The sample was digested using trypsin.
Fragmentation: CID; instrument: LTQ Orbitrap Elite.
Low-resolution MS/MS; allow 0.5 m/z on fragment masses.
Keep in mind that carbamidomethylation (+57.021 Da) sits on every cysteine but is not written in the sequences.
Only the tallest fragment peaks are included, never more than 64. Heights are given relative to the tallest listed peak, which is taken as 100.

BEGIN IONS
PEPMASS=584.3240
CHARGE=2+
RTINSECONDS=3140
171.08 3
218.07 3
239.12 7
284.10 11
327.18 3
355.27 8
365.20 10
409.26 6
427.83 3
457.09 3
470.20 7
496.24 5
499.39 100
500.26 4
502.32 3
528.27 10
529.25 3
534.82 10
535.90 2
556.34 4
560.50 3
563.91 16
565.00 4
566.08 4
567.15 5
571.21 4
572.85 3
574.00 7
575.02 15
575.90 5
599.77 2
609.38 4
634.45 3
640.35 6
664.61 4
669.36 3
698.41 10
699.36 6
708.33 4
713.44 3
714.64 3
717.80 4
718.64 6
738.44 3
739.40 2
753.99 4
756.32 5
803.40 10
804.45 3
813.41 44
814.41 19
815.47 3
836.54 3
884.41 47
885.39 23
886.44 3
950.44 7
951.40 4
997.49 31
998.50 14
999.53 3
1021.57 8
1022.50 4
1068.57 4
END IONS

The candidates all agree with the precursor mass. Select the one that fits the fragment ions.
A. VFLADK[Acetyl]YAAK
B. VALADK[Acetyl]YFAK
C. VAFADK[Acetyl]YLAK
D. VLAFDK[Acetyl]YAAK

Choice B (VALADK[Acetyl]YFAK). b and y ions that find a matching peak: 5 for A, 18 for B, 9 for C and 7 for D.

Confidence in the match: 99%
Peaks accounted for:
171.08 b2+
218.07 y2+
284.10 b3+
327.18 a4+
355.27 b4+
365.20 y3+
470.20 b5+
499.39 y8++
528.27 y4+
529.25 y4+ iso1
534.82 y9++
575.02 precursor-H2O++
640.35 b6+
698.41 y5+
803.40 b7+
804.45 b7+ iso1
813.41 y6+
814.41 y6+ iso1
884.41 y7+
885.39 y7+ iso1
950.44 b8+
951.40 b8+ iso1
997.49 y8+
998.50 y8+ iso1
1021.57 b9+
1022.50 b9+ iso1
1068.57 y9+